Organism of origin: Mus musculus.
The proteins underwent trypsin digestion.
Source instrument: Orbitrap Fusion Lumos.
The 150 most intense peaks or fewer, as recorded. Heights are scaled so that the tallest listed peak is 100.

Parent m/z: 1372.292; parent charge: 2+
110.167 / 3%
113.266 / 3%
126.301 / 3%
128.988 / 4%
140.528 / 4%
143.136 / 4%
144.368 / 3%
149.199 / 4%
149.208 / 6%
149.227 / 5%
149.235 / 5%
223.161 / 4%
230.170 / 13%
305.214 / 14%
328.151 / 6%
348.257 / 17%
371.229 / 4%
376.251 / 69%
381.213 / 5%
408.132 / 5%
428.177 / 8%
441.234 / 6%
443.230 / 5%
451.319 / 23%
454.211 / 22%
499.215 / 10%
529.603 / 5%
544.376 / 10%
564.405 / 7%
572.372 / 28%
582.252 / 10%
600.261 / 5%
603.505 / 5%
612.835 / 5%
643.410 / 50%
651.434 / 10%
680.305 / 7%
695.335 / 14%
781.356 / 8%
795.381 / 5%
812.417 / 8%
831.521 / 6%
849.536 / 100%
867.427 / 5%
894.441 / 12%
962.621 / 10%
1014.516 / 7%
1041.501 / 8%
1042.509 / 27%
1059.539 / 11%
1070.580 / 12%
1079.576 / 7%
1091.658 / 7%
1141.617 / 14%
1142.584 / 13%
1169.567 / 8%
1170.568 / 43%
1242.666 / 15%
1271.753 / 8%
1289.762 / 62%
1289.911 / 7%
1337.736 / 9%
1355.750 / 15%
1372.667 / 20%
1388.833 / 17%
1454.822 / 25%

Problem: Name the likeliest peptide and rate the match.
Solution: [TMTpro]-APVAPSNEATIVPTEIPTSLK[TMTpro]
Probability correct: 99%
Competing matches: none found

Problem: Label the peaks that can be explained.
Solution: intact tag (305.214), int PTE (328.151), a1 (348.257), b1 (376.251), int PSNE (428.177), int PTEI (441.234), y1 (451.319), int PSNEA (499.215), a3 (544.376), y2 (564.405), b3 (572.372), int PSNEAT (600.261), b4 (643.410), y3 (651.434), y5-H2O (831.521), y5 (849.536), y6 (962.621), b8 (1070.580), y7 (1091.658), b9 (1141.617), b10 (1242.666), y9-H2O (1271.753), y9 (1289.762), b11-H2O (1337.736), b11 (1355.750), y10 (1388.833), b12 (1454.822)

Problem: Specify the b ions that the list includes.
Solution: b1, b3, b4, b8, b9, b10, b11 and b12.

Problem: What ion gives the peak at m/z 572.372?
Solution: The annotation at m/z 572.372 is b3, which stands for the first 3 residues (APV), charge 1+.

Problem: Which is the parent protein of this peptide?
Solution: Nascent polypeptide-associated complex subunit alpha, muscle-specific form (Naca, P70670), residues 855 to 875.

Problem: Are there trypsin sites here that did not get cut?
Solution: None were missed.